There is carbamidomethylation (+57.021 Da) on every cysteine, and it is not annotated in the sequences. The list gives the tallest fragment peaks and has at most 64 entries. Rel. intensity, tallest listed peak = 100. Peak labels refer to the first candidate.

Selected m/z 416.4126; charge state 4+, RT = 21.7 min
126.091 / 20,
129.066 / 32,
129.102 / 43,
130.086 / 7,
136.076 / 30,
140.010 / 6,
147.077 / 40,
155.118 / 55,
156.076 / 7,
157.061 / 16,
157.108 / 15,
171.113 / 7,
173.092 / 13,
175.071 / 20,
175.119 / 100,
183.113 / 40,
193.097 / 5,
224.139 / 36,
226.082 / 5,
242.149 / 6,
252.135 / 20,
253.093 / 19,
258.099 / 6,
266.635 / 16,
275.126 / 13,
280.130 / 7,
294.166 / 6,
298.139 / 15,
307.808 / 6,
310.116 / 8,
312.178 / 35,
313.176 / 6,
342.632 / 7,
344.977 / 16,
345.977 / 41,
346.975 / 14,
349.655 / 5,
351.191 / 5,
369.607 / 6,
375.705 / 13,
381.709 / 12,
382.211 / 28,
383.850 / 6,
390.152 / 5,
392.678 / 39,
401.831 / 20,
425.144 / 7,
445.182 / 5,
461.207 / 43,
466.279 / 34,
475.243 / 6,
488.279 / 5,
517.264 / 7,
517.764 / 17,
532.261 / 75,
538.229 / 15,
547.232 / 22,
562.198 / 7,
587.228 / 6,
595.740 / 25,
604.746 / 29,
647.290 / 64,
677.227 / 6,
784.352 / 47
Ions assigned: 136.076 [immonium Y], 147.077 [a2], 157.061 [b2-18], 157.108 [y1-18], 175.071 [b2], 175.119 [y1], 253.093 [internal DH], 266.635 [y4(2+)], 275.126 [internal HH], 294.166 [y2-18], 307.808 [y7(3+)], 310.116 [internal GDH], 312.178 [y2], 390.152 [internal DHH], 392.678 [y6(2+)], 425.144 [internal DGDH], 461.207 [y7(2+)], 475.243 [y3], 532.261 [y4], 538.229 [y9-18(2+)], 547.232 [y9(2+)], 595.740 [y10-18(2+)], 604.746 [y10(2+)], 647.290 [y5], 784.352 [y6]
First choice: SSS(+79.97)LDGDHHDGYHR (confidence 0.55) or SS(+79.97)SLDGDHHDGYHR (confidence 0.25) or S(+79.97)SSLDGDHHDGYHR (confidence 0.15)
The site of the modification is ambiguous.
Source protein: pre-mRNA 3' end processing protein WDR33 (Wdr33, Q8K4P0)
Precursor neutral mass: 1661.621 Da

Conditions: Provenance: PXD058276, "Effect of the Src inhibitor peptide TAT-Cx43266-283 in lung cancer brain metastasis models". The sample was obtained from Mus musculus. Sample details: extract: phosphopeptides (titanium dioxide enrichment). The enzyme used for digestion was trypsin. Spectrometer: Q Exactive.